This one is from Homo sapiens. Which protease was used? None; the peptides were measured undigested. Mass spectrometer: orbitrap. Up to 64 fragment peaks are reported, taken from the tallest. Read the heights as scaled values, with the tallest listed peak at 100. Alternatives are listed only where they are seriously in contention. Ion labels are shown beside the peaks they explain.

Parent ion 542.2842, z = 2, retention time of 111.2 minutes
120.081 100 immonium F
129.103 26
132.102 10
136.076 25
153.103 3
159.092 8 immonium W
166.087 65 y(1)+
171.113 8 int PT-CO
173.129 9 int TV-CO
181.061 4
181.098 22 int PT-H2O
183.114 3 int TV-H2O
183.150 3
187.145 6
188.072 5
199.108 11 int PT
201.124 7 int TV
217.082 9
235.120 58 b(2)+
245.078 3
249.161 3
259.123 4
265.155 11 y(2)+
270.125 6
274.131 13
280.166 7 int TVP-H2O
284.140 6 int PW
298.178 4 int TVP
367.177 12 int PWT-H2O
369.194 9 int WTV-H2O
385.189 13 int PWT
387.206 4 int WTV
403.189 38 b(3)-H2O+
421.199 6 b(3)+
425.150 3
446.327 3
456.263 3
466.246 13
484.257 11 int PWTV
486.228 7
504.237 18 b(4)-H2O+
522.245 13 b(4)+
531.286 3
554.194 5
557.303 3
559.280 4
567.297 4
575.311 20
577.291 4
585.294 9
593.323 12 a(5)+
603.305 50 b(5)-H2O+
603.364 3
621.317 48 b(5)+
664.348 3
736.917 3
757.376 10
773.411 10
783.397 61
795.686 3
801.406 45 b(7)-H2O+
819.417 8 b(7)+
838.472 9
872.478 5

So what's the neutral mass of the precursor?
M = (m/z − 1.00728) × 2 = 1082.554 Da.

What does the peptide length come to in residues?
A total of 9 residues.

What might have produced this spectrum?
HPWTVPTVF
Chance of being right: 99%